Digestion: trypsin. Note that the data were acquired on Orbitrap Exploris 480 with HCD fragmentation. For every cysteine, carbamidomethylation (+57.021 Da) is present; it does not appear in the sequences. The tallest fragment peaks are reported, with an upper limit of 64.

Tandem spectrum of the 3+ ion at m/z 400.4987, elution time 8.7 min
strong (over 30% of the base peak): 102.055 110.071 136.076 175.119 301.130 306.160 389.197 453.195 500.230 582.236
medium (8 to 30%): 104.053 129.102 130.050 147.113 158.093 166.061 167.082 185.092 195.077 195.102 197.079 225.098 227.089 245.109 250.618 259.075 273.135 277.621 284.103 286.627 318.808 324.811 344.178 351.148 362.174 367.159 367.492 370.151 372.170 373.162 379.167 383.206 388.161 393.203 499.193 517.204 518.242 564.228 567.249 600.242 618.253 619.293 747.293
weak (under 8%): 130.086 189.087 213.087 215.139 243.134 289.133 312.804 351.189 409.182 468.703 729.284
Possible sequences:
1) YHSETEM[Oxidation]MR [95%]
Chemical formula: C48H74N14O18S2; Share of listed intensity explained: 65%; Bonds covered: 7 of 8; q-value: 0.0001; Order taken from the database: Y1-H2
Explained peaks: 175.119 y1; 306.160 y2; 453.195 y3; 582.236 y4; 301.130 b2; 388.161 b3; 517.204 b4; 618.253 b5; 747.293 b6; 158.093 y1-NH3; 289.133 y2-NH3; 389.197 y3-CH4SO; 518.242 y4-CH4SO; 564.228 y4-H2O; 370.151 b3-H2O; 499.193 b4-H2O; 600.242 b5-H2O; 729.284 b6-H2O; 273.135 a2; 379.167 parent-CH4SO³⁺; 225.098 int(HS); 102.055 immonium E; 104.053 immonium M; 110.071 immonium H; 136.076 immonium Y